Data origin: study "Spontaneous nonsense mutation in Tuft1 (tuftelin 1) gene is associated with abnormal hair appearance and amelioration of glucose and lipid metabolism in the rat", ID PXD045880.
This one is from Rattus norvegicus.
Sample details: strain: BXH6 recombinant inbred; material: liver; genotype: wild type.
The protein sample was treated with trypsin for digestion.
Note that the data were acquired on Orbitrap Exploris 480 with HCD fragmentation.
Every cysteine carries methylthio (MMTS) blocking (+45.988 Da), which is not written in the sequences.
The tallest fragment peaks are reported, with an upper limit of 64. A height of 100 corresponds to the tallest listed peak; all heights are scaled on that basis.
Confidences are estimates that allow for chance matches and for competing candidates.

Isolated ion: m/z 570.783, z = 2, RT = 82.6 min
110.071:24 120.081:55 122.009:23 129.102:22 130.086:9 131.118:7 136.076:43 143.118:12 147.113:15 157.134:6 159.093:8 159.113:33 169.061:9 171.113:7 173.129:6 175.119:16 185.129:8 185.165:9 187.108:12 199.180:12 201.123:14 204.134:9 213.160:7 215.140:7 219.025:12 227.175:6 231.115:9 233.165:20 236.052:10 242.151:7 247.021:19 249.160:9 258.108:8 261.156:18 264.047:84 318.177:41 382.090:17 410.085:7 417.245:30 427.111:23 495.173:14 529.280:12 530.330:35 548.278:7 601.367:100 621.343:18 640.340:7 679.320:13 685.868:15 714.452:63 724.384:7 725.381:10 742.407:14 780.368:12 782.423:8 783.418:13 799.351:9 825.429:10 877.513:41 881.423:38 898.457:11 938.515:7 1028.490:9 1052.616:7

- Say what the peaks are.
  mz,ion
122.009,a1
129.102,y1-H2O
130.086,y1-NH3
136.076,immonium Y
147.113,y1
157.134,int. LA-CO
185.129,int. LA
185.165,int. LV-CO
187.108,y2-NH3
204.134,y2
213.160,int. LV
236.052,a2
247.021,b2-NH3
261.156,y3
264.047,b2
318.177,y4
410.085,b3-NH3
417.245,y5
427.111,b3
530.330,y6
601.367,y7
714.452,y8
877.513,y9

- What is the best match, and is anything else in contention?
    CNYLALVGGGK, almost certain

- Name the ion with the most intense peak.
  m/z 601.367, ion y7, the last 7 residues (ALVGGGK), charge 1+.

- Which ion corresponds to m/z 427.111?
  The identity of the m/z 427.111 peak is b3: the first 3 residues (CNY), charge 1+.

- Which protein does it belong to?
  WD repeat domain phosphoinositide-interacting protein 3 (Wdr45b, Q2MCP5), residues 63 to 73.

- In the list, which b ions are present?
  b2 and b3.